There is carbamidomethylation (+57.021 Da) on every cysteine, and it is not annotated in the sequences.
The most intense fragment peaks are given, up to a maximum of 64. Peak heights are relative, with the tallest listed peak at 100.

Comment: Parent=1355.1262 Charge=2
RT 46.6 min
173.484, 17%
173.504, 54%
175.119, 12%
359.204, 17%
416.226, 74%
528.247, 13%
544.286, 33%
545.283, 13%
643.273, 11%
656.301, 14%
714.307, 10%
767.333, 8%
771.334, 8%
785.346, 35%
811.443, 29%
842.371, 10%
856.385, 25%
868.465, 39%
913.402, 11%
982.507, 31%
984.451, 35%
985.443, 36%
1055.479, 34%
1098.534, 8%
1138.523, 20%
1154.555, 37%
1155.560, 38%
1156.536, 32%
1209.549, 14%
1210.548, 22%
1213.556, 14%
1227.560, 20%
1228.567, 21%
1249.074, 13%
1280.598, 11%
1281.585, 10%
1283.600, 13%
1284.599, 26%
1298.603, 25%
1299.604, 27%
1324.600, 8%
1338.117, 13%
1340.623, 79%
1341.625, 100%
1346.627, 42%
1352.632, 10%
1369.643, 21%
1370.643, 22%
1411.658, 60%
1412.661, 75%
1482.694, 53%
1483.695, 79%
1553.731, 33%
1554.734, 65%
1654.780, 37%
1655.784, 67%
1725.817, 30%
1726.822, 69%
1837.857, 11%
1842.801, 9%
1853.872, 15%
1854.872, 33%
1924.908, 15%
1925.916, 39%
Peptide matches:
1. AAAAGGEQEAQATAAAGEGDNGPGLQGPSR - confident
Modified residues: none
Elemental formula: C108H173N37O45
Calculated mass: 2708.2386 Da
Precursor error: -0.3 ppm
Explained intensity: 70%
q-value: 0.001
Taxon: Homo sapiens
Neutral mass: 2708.238 Da
Peptide ends: one end was not made by the enzyme
Order not shown by the fragments: A1-E7, G19-D20, P23-L25, P28-S29
Matched peaks:
175.12  y1
359.20  y3
416.23  y4
528.25  b7
544.29  y5
656.30  b8
767.33  b9-H2O
785.35  b9
811.44  y8
856.39  b10
868.47  y9
982.51  y10
1055.48  b12
1138.52  b13-H2O
1154.56  y12
1155.56  y12 isotope
1209.55  b14-H2O
1210.55  b14-H2O isotope
1227.56  b14
1228.57  b14 isotope
1280.60  b15-H2O
1283.60  y13
1298.60  b15
1299.60  b15 isotope
1340.62  y14
1341.63  y14 isotope
1346.63  precursor-NH3++
1369.64  b16
1370.64  b16 isotope
1411.66  y15
1412.66  y15 isotope
1482.69  y16
1483.70  y16 isotope
1553.73  y17
1654.78  y18
1655.78  y18 isotope
1725.82  y19
1853.87  y20
1924.91  y21

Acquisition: Species sampled: Homo sapiens. Sample conditions: material: recombinant acetylated p53 with Sirt1; genotype: p53 wild type (tetrameric), acetylated by p300; treatment: Sirt1 deacetylation with NAD+; time: 0 min after Sirt1 addition; extract: ArgC digest. Fragmentation type: HCD.